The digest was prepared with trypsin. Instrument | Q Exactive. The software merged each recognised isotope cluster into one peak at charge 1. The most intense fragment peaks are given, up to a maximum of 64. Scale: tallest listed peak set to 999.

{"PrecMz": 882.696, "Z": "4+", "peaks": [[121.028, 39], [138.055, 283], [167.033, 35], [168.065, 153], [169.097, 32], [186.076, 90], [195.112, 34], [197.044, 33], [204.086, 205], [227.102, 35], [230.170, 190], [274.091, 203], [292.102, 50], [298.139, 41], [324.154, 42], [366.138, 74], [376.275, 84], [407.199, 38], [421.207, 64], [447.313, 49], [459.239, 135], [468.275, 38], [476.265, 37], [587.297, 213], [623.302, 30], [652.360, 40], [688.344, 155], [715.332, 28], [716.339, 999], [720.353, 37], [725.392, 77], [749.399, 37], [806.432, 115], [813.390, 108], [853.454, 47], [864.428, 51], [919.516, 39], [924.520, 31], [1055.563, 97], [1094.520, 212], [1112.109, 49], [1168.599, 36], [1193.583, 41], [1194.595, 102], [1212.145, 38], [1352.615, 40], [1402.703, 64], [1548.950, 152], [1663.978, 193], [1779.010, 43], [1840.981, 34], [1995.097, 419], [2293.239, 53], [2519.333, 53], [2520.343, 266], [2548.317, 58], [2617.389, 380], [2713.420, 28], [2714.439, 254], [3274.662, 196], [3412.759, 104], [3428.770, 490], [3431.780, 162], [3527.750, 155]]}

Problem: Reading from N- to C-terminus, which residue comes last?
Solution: K, lysine.

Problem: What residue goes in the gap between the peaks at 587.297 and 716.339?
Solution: It works out to 129.042, which fits glutamate (E) (residue mass 129.043).

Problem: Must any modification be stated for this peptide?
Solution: Yes, the following: a TMT 6/10/11-plex tag on the N-terminus, phosphorylation on S13, a TMT 6/10/11-plex tag on K17, a TMT 6/10/11-plex tag on K19 and a TMT 6/10/11-plex tag on K22.

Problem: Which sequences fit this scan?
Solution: (+229.16)-NDQEPPPEALDFS(+79.97)DDEK(+229.16)EK(+229.16)EAK(+229.16) (confidence 0.99)

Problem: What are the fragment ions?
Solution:
716.339,b4
1995.097,y11-H3PO4
2617.389,y17-H3PO4
2520.343,y16-H3PO4
2714.439,y18-H3PO4
587.297,b3
1663.978,y8
230.170,intact tag
688.344,a4
3527.750,p
1548.950,y7
459.239,b2
813.390,b5
1055.563,y12-H3PO4(2+)
376.275,y1
421.207,int EPPP
447.313,y2
1112.109,y13-H3PO4(2+)
1779.010,y9
324.154,int EPP
298.139,int PEA
1212.145,y15-H3PO4(2+)
227.102,int EP
195.112,int PP
924.520,y10-H3PO4(2+)
623.302,int PPEALD

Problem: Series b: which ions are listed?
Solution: b2, b3, b4 and b5.

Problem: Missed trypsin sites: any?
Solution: 2; cleavage was missed after K17 and K19.

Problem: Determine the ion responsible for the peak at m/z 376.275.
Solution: The annotation at m/z 376.275 is y1, which stands for the last residue (K), charge 1+.

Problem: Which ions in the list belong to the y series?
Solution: y1, y2, y7, y8 and y9.